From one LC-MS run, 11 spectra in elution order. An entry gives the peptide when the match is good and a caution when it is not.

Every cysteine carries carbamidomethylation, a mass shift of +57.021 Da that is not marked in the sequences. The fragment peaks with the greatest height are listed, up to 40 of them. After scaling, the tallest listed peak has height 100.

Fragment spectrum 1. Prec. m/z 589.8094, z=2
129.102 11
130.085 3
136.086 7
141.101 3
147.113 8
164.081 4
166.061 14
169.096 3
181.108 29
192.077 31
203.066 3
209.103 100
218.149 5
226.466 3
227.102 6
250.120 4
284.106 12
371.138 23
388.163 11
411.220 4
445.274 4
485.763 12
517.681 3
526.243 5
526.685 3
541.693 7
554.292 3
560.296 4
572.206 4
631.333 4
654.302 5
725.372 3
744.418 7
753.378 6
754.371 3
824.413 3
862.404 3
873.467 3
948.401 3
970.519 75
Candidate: AHPELADQVAK
How sure: 99%
Close rivals: nothing close
Molecular formula: C51H83N15O17; Theoretical neutral mass: 1177.6091 Da; Intensity explained: 63%; Stretches of unproven order: none
Identified fragments:
| m/z | ion |
|---|---|
| 129.10 | y1-H2O |
| 130.09 | y1-NH3 |
| 147.11 | y1 |
| 181.11 | a2 |
| 209.10 | b2 |
| 218.15 | y2 |
| 227.10 | internal PE |
| 411.22 | internal PELA |
| 445.27 | y4 |
| 485.76 | y9(2+) |
| 554.29 | y10(2+) |
| 560.30 | y5 |
| 631.33 | y6 |
| 744.42 | y7 |
| 862.40 | b8 |
| 873.47 | y8 |
| 970.52 | y9 |

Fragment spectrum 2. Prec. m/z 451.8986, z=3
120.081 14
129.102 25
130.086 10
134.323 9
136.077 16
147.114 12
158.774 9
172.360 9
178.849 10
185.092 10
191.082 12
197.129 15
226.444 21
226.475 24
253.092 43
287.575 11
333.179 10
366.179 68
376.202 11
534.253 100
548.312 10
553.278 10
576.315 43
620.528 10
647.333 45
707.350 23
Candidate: DHIPLMIGGSGEK
How sure: 99%
Close rivals: nothing close
Molecular formula: C58H96N16O19S; Theoretical neutral mass: 1352.6758 Da; Intensity explained: 65%; Stretches of unproven order: D1-H2, P4-L5, G8-S10, G11-E12
Identified fragments:
| m/z | ion |
|---|---|
| 129.10 | y1-H2O |
| 130.09 | y1-NH3 |
| 147.11 | y1 |
| 253.09 | b2 |
| 333.18 | y3 |
| 366.18 | b3 |
| 534.25 | y6 |
| 576.32 | b5 |
| 647.33 | y7 |
| 707.35 | b6 |

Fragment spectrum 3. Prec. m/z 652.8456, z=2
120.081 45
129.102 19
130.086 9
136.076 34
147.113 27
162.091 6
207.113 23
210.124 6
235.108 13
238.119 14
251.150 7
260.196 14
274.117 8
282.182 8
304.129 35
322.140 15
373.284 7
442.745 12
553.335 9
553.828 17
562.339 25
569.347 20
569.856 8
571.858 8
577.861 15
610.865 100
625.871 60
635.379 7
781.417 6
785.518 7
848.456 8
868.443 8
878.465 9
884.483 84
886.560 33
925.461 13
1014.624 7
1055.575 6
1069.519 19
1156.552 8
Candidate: GTYVPAAEVIER
How sure: 60%
Close rivals: nothing close
Identified fragments:
| m/z | ion |
|---|---|
| 136.08 | imm(Y) |
| 304.13 | b3-H2O |
| 322.14 | b3 |
| 442.75 | y8(2+) |
| 884.48 | y8 |

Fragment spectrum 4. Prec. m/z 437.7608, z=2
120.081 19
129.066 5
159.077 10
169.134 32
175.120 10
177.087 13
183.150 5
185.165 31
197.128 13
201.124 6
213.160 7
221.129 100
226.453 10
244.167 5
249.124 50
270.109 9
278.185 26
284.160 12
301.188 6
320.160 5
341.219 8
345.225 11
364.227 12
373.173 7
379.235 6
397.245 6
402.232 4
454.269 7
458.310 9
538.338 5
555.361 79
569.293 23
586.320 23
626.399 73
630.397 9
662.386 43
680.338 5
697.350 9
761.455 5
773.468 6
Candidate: TFAPLGLR
How sure: 99%
Close rivals: nothing close
Molecular formula: C41H67N11O10; Theoretical neutral mass: 873.5072 Da; Intensity explained: 55%; Stretches of unproven order: G6-L7
Identified fragments:
| m/z | ion |
|---|---|
| 120.08 | imm(F) |
| 175.12 | y1 |
| 221.13 | a2 |
| 249.12 | b2 |
| 278.19 | y5(2+) |
| 320.16 | b3 |
| 345.23 | y3 |
| 458.31 | y4 |
| 538.34 | y5-NH3 |
| 555.36 | y5 |
| 626.40 | y6 |
| 773.47 | y7 |

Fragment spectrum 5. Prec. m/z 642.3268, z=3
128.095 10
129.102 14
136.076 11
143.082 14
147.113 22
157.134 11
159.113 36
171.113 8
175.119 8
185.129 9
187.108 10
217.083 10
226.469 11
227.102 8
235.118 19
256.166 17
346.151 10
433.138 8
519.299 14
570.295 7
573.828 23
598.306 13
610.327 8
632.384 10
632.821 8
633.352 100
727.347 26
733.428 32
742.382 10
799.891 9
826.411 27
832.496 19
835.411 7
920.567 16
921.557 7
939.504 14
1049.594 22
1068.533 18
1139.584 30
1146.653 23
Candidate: AALADTGSVAELVESGHAAR
How sure: 99%
Close rivals: nothing close
Molecular formula: C80H133N25O30; Theoretical neutral mass: 1923.9650 Da; Intensity explained: 30%; Stretches of unproven order: T6-V9, S15-A19
Identified fragments:
| m/z | ion |
|---|---|
| 143.08 | b2 |
| 175.12 | y1 |
| 256.17 | b3 |
| 570.30 | y11(2+) |
| 598.31 | y6 |
| 727.35 | y7 |
| 742.38 | y15(2+) |
| 799.89 | y16(2+) |
| 826.41 | y8 |
| 835.41 | y17(2+) |
| 939.50 | y9 |
| 1068.53 | y10 |
| 1139.58 | y11 |

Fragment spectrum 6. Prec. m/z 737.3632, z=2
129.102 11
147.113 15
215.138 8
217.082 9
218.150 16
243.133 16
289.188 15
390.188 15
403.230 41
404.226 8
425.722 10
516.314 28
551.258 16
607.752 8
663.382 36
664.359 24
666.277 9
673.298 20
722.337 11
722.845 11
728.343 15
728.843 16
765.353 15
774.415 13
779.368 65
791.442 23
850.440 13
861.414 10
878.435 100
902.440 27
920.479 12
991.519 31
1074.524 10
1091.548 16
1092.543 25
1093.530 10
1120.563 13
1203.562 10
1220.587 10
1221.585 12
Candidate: TDIELPWEQTNK
How sure: 90%
Close rivals: nothing close
Molecular formula: C65H100N16O23; Theoretical neutral mass: 1472.7147 Da; Intensity explained: 10%; Stretches of unproven order: T1-D2, I3-L5, P6-N11
Identified fragments:
| m/z | ion |
|---|---|
| 129.10 | y1-H2O |
| 147.11 | y1 |
| 217.08 | b2 |
| 728.84 | precursor-NH3(2+) |
| 902.44 | y7 |
Likely interfering peptide: LGEHNIDVLEGNEQFINAAK (3+, m/z 737.71): y2 218.15, y3 289.19, y4 403.23, y5 516.31, b5 551.26, y6 663.38, b7 779.37, y7 791.44, b8 878.44, y8 920.48, b9 991.52, y10 1091.55, b10 1120.56, y11 1220.59

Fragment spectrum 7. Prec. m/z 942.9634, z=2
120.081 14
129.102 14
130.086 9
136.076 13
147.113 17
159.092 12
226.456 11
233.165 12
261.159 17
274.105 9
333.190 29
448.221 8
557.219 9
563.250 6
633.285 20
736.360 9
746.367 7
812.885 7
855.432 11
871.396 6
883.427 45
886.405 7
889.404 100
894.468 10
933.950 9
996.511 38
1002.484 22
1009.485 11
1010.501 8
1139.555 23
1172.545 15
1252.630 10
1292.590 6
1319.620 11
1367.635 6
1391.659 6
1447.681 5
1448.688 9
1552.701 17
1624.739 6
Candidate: LFADADIHIPTQDDWK
How sure: 99%
Close rivals: nothing close
Molecular formula: C86H125N21O27; Theoretical neutral mass: 1883.9054 Da; Intensity explained: 80%; Stretches of unproven order: A3-A5, P10-Q12
Identified fragments:
| m/z | ion |
|---|---|
| 120.08 | imm(F) |
| 129.10 | y1-H2O |
| 130.09 | y1-NH3 |
| 147.11 | y1 |
| 159.09 | imm(W) |
| 233.17 | a2 |
| 261.16 | b2 |
| 333.19 | y2 |
| 448.22 | y3 |
| 557.22 | internal PTQDD |
| 563.25 | y4 |
| 633.29 | b6 |
| 746.37 | b7 |
| 812.89 | y14(2+) |
| 855.43 | a8 |
| 871.40 | y7-H2O |
| 883.43 | b8 |
| 886.41 | y15(2+) |
| 889.40 | y7 |
| 933.95 | precursor-H2O(2+) |
| 996.51 | b9 |
| 1002.48 | y8 |
| 1139.56 | y9 |
| 1252.63 | y10 |
| 1367.64 | y11 |
| 1552.70 | b14 |
| 1624.74 | y14 |
Likely interfering peptide: TGDYGAFYDGDLYITGR (2+, m/z 942.42): b3 274.11, y8 894.47, y9 1009.49, y11 1319.62, y13 1447.68

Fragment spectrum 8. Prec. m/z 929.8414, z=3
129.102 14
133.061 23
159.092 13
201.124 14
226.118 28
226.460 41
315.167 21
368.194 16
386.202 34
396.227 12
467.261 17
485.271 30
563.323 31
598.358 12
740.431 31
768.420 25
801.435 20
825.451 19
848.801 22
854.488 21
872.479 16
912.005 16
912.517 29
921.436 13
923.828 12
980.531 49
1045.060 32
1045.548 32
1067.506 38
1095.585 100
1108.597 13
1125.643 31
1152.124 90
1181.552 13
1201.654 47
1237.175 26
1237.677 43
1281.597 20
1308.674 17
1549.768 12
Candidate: ATAAAVLTEHDLDVAALPATVTVERPR
How sure: 90%
Close rivals: nothing close
Molecular formula: C121H203N35O40; Theoretical neutral mass: 2786.4927 Da; Intensity explained: 70%; Stretches of unproven order: A1-T2, L12-D13, V14-A16, P18-R27
Identified fragments:
| m/z | ion |
|---|---|
| 201.12 | internal TV |
| 226.12 | b3-H2O |
| 315.17 | b4 |
| 368.19 | b5-H2O |
| 386.20 | b5 |
| 467.26 | b6-H2O |
| 485.27 | b6 |
| 563.32 | y10(2+) |
| 598.36 | b7 |
| 740.43 | y14(2+) |
| 848.80 | y24(3+) |
| 854.49 | y16(2+) |
| 872.48 | y25(3+) |
| 912.01 | y17(2+) |
| 923.83 | precursor-H2O(3+) |
| 980.53 | y18(2+) |
| 1045.06 | y19(2+) |
| 1095.59 | y20(2+) |
| 1108.60 | y10-NH3 |
| 1125.64 | y10 |
| 1152.12 | y21(2+) |
| 1201.65 | y22(2+) |
| 1237.18 | y23(2+) |
| 1237.68 | y23(2+) M+1 |
| 1549.77 | b16 |

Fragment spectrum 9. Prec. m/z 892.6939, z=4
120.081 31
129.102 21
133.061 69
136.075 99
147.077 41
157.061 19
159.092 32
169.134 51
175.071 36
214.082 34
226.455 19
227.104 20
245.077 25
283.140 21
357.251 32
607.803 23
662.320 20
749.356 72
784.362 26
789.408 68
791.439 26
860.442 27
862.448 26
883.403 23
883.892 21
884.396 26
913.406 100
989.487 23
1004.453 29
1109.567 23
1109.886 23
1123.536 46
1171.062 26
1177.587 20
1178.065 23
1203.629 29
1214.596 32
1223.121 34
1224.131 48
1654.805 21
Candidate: HAAIEFDEPIPSATALHLPLDDPQEAPDGYPIK
How sure: 90%
Close rivals: nothing close
Molecular formula: C162H243N39O52; Theoretical neutral mass: 3566.7569 Da; Intensity explained: 47%; Stretches of unproven order: H1-D7, P9-I10, P11-L18, P19-D22, P23-Q24, P27-Y30, P31-K33
Identified fragments:
| m/z | ion |
|---|---|
| 120.08 | imm(F) |
| 129.10 | y1-H2O |
| 136.08 | imm(Y) |
| 227.10 | internal EP |
| 245.08 | internal DE |
| 357.25 | y3 |
| 607.80 | y11(2+) |
| 784.36 | b7 |
| 789.41 | y7 |
| 860.44 | y8 |
| 913.41 | b8 |
| 989.49 | y9 |
| 1123.54 | b10 |
| 1177.59 | b22(2+) |
| 1214.60 | y11 |
| 1223.12 | y23(2+) |
| 1654.81 | y15 |

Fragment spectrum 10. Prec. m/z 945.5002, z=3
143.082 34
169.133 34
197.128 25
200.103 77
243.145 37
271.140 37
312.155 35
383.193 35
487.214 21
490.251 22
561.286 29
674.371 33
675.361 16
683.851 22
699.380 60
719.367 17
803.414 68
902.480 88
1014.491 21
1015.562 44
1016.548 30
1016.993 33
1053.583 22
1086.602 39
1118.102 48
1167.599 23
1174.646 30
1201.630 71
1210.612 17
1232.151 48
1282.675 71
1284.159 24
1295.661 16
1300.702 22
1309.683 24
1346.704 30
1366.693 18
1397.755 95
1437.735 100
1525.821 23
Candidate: AAGATDIEERPVVGAPVDALVELADEVK
How sure: 99%
Close rivals: nothing close
Molecular formula: C123H204N32O44; Theoretical neutral mass: 2833.4709 Da; Intensity explained: 93%; Stretches of unproven order: E9-R10, P11-V12, D25-K28
Identified fragments:
| m/z | ion |
|---|---|
| 143.08 | b2 |
| 169.13 | internal PV-CO |
| 197.13 | internal PV |
| 200.10 | b3 |
| 243.15 | a4 |
| 271.14 | b4 |
| 312.16 | internal PVD |
| 383.19 | internal APVD |
| 487.21 | b6 |
| 490.25 | y4 |
| 561.29 | y5 |
| 674.37 | y6 |
| 683.85 | b14(2+) |
| 699.38 | y13(2+) |
| 719.37 | b15(2+) |
| 803.41 | y7 |
| 902.48 | y8 |
| 1014.49 | b10 |
| 1015.56 | y9 |
| 1016.55 | b21(2+) |
| 1053.58 | y20(2+) |
| 1086.60 | y10 |
| 1118.10 | y21(2+) |
| 1174.65 | y22(2+) |
| 1201.63 | y11 |
| 1210.61 | b12 |
| 1232.15 | y23(2+) |
| 1282.68 | y24(2+) |
| 1300.70 | y12 |
| 1309.68 | b13 |
| 1346.70 | y26(2+) |
| 1366.69 | b14 |
| 1397.76 | y13 |
| 1437.74 | b15 |
| 1525.82 | y15 |

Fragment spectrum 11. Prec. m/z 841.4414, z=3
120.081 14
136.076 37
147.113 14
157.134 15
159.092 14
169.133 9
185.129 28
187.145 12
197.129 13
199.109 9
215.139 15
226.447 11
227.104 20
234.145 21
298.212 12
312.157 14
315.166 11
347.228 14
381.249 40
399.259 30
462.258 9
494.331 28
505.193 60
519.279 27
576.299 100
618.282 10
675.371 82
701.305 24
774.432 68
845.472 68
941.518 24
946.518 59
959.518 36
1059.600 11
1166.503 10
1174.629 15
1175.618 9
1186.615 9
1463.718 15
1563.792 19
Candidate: ALLTIGDQFPEYDLTAVVGGDLSK
How sure: 99%
Close rivals: nothing close
Molecular formula: C114H180N26O38; Theoretical neutral mass: 2521.2952 Da; Intensity explained: 88%; Stretches of unproven order: A1-L2, I5-F9, P10-Y12
Identified fragments:
| m/z | ion |
|---|---|
| 120.08 | imm(F) |
| 136.08 | imm(Y) |
| 147.11 | y1 |
| 157.13 | a2 |
| 185.13 | b2 |
| 187.15 | internal LT-CO |
| 197.13 | internal LT-H2O |
| 199.11 | internal PE-CO |
| 215.14 | internal LT |
| 227.10 | internal PE |
| 234.15 | y2 |
| 298.21 | b3 |
| 347.23 | y3 |
| 381.25 | b4-H2O |
| 399.26 | b4 |
| 462.26 | y4 |
| 494.33 | b5-H2O |
| 505.19 | internal PEYD |
| 519.28 | y5 |
| 576.30 | y6 |
| 675.37 | y7 |
| 774.43 | y8 |
| 845.47 | y9 |
| 941.52 | b9-H2O |
| 946.52 | y10 |
| 959.52 | b9 |
| 1059.60 | y11 |
| 1174.63 | y12 |
| 1463.72 | b13 |
| 1563.79 | y15 |

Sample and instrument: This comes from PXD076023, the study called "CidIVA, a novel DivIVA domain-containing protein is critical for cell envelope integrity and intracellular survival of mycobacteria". The study examines the function of DivIVA-domain proteins of Mycobacterium smegmatis, here the interaction partners of Msm5083 in lipid biogenesis. Anti-FLAG immunoprecipitates from a strain expressing 3XFLAG-tagged Msm5083 and from a control strain carrying the empty 3XFLAG vector, both grown 12 h, were compared in four biological replicates each. Recorded for this sample: organism: Mycobacterium smegmatis; material: cell lysate immunoprecipitate; treatment: anti-FLAG pull-down; time: 12 h growth. Cleavage enzyme: trypsin. Instrument: orbitrap, HCD.